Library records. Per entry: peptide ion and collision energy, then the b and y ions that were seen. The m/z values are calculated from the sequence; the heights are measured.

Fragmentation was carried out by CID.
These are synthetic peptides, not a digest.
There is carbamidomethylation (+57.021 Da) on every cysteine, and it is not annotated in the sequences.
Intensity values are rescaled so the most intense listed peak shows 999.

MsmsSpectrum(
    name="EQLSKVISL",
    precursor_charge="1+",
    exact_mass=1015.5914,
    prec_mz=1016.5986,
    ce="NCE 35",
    msms={
    371.19: (40, "b3"),
    458.22: (30, "b4"),
    559.38: (60, "y5"),
    586.32: (120, "b5"),
    646.41: (120, "y6"),
    685.39: (699, "b6"),
    759.50: (100, "y7"),
    798.47: (999, "b7"),
    885.50: (539, "b8"),
    887.56: (50, "y8")
}
)

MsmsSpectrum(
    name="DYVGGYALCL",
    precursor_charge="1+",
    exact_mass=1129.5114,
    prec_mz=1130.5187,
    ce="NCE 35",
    msms={
    405.22: (20, "y3"),
    476.25: (30, "y4"),
    492.21: (10, "b5"),
    639.32: (40, "y5"),
    655.27: (110, "b6"),
    696.34: (50, "y6"),
    726.31: (360, "b7"),
    753.36: (210, "y7"),
    839.39: (999, "b8"),
    852.43: (190, "y8"),
    999.42: (849, "b9"),
    1015.49: (20, "y9")
}
)

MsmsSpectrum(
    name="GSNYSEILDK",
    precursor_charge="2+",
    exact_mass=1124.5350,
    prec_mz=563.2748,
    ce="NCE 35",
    msms={
    259.10: (60, "b3"),
    262.14: (170, "y2"),
    375.22: (190, "y3"),
    422.17: (310, "b4"),
    488.31: (150, "y4"),
    491.25: (480, "y8++"),
    509.20: (70, "b5"),
    534.76: (40, "y9++"),
    617.35: (170, "y5"),
    638.24: (50, "b6"),
    704.38: (999, "y6"),
    751.33: (120, "b7"),
    864.41: (170, "b8"),
    867.45: (320, "y7"),
    979.44: (110, "b9"),
    981.49: (140, "y8")
}
)

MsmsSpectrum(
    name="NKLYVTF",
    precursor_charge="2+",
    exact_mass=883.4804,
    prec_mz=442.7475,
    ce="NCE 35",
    msms={
    166.09: (529, "y1"),
    243.15: (230, "b2"),
    267.13: (659, "y2"),
    356.23: (190, "b3"),
    360.21: (180, "b6++"),
    366.20: (450, "y3"),
    385.73: (20, "y6++"),
    519.29: (629, "b4"),
    529.27: (230, "y4"),
    618.36: (709, "b5"),
    642.35: (420, "y5"),
    719.41: (999, "b6")
}
)

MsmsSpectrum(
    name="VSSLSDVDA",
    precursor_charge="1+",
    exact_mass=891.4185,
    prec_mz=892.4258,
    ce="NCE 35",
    msms={
    304.15: (10, "y3"),
    387.22: (10, "b4"),
    419.18: (20, "y4"),
    474.26: (30, "b5"),
    506.21: (70, "y5"),
    589.28: (290, "b6"),
    619.29: (60, "y6"),
    688.35: (999, "b7"),
    706.33: (110, "y7"),
    793.36: (60, "y8"),
    803.38: (909, "b8")
}
)

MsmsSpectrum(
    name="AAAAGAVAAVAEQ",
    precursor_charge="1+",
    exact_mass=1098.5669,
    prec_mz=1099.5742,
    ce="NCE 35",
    msms={
    413.21: (20, "b6"),
    446.22: (10, "y4"),
    512.28: (130, "b7"),
    583.32: (270, "b8"),
    588.30: (90, "y6"),
    654.36: (579, "b9"),
    687.37: (20, "y7"),
    753.43: (999, "b10"),
    815.43: (50, "y9"),
    824.46: (460, "b11"),
    886.46: (90, "y10"),
    953.51: (719, "b12"),
    957.50: (40, "y11"),
    1028.54: (10, "y12")
}
)

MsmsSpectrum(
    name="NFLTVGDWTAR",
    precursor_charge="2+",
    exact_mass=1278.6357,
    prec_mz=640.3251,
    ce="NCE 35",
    msms={
    246.16: (40, "y2"),
    262.12: (170, "b2"),
    347.20: (90, "y3"),
    375.20: (380, "b3"),
    476.25: (220, "b4"),
    509.77: (70, "y9++"),
    533.28: (90, "y4"),
    575.32: (160, "b5"),
    583.30: (70, "y10++"),
    632.34: (440, "b6"),
    648.31: (130, "y5"),
    705.33: (999, "y6"),
    747.37: (40, "b7"),
    804.40: (490, "y7"),
    905.45: (849, "y8"),
    933.45: (40, "b8"),
    1018.53: (529, "y9"),
    1034.49: (50, "b9"),
    1105.53: (30, "b10")
}
)

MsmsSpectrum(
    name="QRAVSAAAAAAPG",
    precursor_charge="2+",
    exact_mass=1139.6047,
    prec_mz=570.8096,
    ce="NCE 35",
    msms={
    173.09: (180, "y2"),
    244.13: (250, "y3"),
    315.17: (30, "y4"),
    356.20: (10, "b3"),
    378.21: (10, "b8++"),
    386.20: (30, "y5"),
    413.73: (100, "b9++"),
    449.25: (390, "b10++"),
    455.27: (20, "b4"),
    457.24: (10, "y6"),
    484.77: (849, "b11++"),
    533.29: (110, "b12++"),
    542.30: (20, "b5"),
    613.34: (20, "b6"),
    684.38: (20, "b7"),
    755.42: (30, "b8"),
    826.45: (40, "b9"),
    897.49: (160, "b10"),
    968.53: (999, "b11")
}
)

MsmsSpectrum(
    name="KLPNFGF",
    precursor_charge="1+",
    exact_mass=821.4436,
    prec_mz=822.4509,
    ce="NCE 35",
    msms={
    370.18: (40, "y3"),
    453.28: (10, "b4"),
    484.22: (20, "y4"),
    581.27: (999, "y5"),
    600.35: (50, "b5"),
    657.37: (40, "b6"),
    694.36: (190, "y6")
}
)